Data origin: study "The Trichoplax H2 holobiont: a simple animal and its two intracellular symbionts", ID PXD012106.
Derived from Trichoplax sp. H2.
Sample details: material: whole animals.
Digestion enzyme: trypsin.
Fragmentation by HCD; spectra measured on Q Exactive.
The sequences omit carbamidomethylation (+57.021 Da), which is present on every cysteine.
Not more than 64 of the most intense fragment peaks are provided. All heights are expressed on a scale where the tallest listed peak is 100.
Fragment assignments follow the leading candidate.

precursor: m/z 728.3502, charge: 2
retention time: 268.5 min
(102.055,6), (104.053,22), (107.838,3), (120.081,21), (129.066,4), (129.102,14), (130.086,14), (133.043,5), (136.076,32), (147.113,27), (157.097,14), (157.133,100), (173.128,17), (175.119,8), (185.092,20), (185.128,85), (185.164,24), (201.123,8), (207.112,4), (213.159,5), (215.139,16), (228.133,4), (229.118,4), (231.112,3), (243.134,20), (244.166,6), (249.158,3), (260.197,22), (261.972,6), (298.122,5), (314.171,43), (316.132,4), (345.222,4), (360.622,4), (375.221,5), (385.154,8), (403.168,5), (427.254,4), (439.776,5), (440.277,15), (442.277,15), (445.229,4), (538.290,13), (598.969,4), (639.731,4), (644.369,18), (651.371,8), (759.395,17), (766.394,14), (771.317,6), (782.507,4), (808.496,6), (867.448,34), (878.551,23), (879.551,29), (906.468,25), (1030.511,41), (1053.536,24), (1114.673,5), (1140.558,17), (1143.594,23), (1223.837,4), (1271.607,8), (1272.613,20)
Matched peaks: y1 +R at 175.119, y3 +LG at 345.222, y4 +P at 442.277, y6 +TT at 644.369, y7 +D at 759.395, y8 +F at 906.468, y9 +F at 1053.536, y10 +S at 1140.558, y11 +M at 1271.607, b2 +SP at 185.092, b3 +M at 316.132, b4 +S at 403.168, y8-NH3++ at 445.229, b3-H2O at 298.122, b4-H2O at 385.154, a2 at 157.097, M immonium at 104.053, F immonium at 120.081
Putative peptide: SPMSFFDTTPLGR
Confidence: 0.99
Modified residues: none
Chemical formula: C65H98N16O20S
Calculated mass: 1454.6864 Da
Mass error: -0.4 ppm
Share of listed intensity explained: 24%
Bonds covered: 9 of 12
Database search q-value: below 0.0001
Residues whose order the peaks leave open: S1-P2, L11-G12
Probably mixed in: ALELYTDIYDIK/2 at m/z 728.88, with y1 at 147.113, b2 at 185.128, y2 at 260.197, b3 at 314.171, y3 at 375.221, b4 at 427.254, y4 at 538.290, y5 at 651.371, y6 at 766.394, y7 at 867.448, y8 at 1030.511, y9 at 1143.594